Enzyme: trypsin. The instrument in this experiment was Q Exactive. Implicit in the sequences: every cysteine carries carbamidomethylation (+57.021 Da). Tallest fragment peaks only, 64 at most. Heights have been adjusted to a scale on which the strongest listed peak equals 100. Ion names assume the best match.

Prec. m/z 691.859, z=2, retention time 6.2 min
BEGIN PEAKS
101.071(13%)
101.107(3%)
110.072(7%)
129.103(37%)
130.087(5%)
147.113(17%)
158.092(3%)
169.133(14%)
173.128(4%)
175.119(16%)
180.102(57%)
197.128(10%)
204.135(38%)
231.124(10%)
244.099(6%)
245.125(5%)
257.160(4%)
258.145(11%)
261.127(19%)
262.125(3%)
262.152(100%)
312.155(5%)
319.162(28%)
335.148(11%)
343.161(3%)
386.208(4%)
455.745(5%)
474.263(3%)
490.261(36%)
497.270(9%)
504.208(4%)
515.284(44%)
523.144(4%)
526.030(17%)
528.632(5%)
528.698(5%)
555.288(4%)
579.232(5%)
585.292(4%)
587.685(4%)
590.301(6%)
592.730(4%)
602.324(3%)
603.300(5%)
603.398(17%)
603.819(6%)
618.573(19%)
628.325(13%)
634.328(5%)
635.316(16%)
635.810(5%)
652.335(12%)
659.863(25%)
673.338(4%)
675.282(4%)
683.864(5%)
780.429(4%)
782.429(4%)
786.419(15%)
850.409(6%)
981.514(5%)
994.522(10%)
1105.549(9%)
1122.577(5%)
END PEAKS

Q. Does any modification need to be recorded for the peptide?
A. Yes. To report: oxidation on M2.

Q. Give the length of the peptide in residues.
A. 12 amino acid residues.

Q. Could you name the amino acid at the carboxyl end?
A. The residue is lysine (K).

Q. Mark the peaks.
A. [(147.113, "y1+"), (204.135, "y2+"), (319.162, "y3+"), (515.284, "y5+"), (652.335, "y6+"), (780.429, "y7+"), (994.522, "y9+"), (1122.577, "y10+"), (635.316, "y11++"), (261.127, "b2+"), (504.208, "b4+"), (590.301, "b10++"), (129.103, "y1-H2O+"), (130.087, "y1-NH3+"), (497.270, "y5-H2O+"), (634.328, "y6-H2O+"), (1105.549, "y10-NH3+"), (197.128, "b2-CH4SO+"), (850.409, "b7-H2O+"), (659.863, "precursor-CH4SO++"), (312.155, "int(PVD)"), (343.161, "int(QDV)"), (101.071, "imm. Q"), (101.107, "imm. K"), (110.072, "imm. H")]

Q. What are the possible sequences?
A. IM(+15.99)QDVKHPVDGK
Estimated probability: 99%

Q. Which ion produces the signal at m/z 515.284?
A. The annotation at m/z 515.284 is y5+, which stands for the last 5 residues (PVDGK), charge 1+.

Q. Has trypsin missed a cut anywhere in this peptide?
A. The count is 1, after K6.

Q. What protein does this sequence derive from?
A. Transferrin receptor protein 1 (Tfrc, Q62351), residues 512 to 523.